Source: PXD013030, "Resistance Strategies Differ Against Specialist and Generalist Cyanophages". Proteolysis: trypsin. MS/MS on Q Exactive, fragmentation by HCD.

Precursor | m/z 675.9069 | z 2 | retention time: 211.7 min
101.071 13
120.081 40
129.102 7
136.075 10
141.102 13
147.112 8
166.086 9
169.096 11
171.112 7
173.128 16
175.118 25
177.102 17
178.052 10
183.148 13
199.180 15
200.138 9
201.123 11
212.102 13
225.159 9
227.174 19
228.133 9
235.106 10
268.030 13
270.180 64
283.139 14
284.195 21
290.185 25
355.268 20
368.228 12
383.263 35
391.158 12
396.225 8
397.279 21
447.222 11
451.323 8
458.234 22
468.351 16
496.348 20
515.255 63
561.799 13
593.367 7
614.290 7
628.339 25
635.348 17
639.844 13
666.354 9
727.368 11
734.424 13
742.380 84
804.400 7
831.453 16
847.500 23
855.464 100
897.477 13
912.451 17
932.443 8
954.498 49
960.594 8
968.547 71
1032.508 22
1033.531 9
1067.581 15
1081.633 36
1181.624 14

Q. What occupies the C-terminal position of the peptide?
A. R, that is, arginine.

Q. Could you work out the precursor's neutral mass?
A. 1349.799 Da, where the mass equals 2 times (m/z − 1.00728).

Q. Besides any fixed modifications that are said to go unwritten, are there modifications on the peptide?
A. No.

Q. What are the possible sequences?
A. VGILLLNLGGPER (confidence 99%)

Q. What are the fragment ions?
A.
175.12 → y1
458.23 → y4
515.26 → y5
628.34 → y6
742.38 → y7
855.46 → y8
968.55 → y9
1081.63 → y10
270.18 → b3
383.26 → b4
496.35 → b5
129.10 → a2
355.27 → a4
468.35 → a5
171.11 → int(GI)
199.18 → int(IL-28)
200.14 → int(LN-28)
212.10 → int(GGP)
227.17 → int(IL)
228.13 → int(LN)
284.20 → int(GIL)
397.28 → int(GILL)

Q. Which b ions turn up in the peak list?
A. b3, b4 and b5.

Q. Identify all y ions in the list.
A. y1, y4, y5, y6, y7, y8, y9 and y10.